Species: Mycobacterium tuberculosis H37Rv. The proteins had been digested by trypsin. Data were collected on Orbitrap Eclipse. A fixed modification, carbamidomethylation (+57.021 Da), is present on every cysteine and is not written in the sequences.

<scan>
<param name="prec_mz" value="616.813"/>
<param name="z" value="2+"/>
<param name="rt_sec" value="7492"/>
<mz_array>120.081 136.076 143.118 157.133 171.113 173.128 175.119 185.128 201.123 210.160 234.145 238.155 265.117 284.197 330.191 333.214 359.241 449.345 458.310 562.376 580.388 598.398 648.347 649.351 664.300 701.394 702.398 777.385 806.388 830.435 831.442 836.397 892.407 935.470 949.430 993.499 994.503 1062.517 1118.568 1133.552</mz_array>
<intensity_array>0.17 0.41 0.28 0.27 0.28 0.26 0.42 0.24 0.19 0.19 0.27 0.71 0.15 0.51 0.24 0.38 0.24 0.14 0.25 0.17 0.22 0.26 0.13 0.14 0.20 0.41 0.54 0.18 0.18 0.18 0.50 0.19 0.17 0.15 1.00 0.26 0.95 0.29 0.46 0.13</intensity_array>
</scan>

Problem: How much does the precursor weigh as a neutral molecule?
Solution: Take the m/z, subtract 1.00728, multiply what remains by 2, and you get 1231.611 Da.

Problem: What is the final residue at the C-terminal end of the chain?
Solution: The residue is lysine (K).

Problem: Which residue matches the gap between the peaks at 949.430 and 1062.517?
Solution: Between the peaks lies a gap of 113.087, matching leucine or isoleucine (L/I), for which the residue mass is 113.084.

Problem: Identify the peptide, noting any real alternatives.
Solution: VAIGDIDEAMAK
ID confidence: 99%

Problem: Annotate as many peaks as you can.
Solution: a2 (143.118) | b2 (171.113) | y2-NH3 (201.123) | b3 (284.197) | y6 (664.300) | y7 (777.385) | y8 (892.407) | y9 (949.430) | y10 (1062.517) | y11 (1133.552)

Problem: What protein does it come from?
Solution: Probable short-chain type dehydrogenase (Rv1865c, P95150), residues 44 to 55.